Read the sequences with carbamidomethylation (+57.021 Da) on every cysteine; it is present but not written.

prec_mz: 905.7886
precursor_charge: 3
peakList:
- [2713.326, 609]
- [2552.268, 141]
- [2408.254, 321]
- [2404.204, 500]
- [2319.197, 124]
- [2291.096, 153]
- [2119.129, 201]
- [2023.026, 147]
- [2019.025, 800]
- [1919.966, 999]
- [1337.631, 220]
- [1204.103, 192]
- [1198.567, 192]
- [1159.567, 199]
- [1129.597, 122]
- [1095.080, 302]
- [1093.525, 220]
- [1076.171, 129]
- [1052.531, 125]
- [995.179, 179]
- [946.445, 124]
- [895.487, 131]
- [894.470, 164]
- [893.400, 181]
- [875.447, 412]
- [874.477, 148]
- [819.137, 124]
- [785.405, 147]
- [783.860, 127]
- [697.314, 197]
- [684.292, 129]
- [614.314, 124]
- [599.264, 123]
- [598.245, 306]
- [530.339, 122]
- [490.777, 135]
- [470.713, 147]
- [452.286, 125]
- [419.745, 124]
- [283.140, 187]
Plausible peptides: {"YFSEAVVEGLASDGGLFVPEKEFPK": 0.90}
Chemical formula: C127H187N27O39 | Share of listed intensity explained: 32% | Bond coverage: 5 of 24 | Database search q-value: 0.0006 | Protein: Threonine synthase-like 1 (Thnsl1, Q8BH55) | Position in protein: 250-274 | Residues whose order the peaks leave open: F2-E4, E8-K25
Matched peaks:
1919.966	y18
2019.025	y19
1095.080	y21^2
2552.268	y24
598.245	b5
697.314	b6
283.140	a2

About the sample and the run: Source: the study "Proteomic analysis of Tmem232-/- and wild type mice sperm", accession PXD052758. Species: Mus musculus. Recorded for this sample: material: sperm from caudal epididymis; time: 8 weeks old; multiplexed genotypes: Tmem232 knockout and wild type. The protease used was trypsin. The instrument was timsTOF Pro. Multiply charged fragments may be listed at their singly charged m/z, since the data were charge-deconvoluted.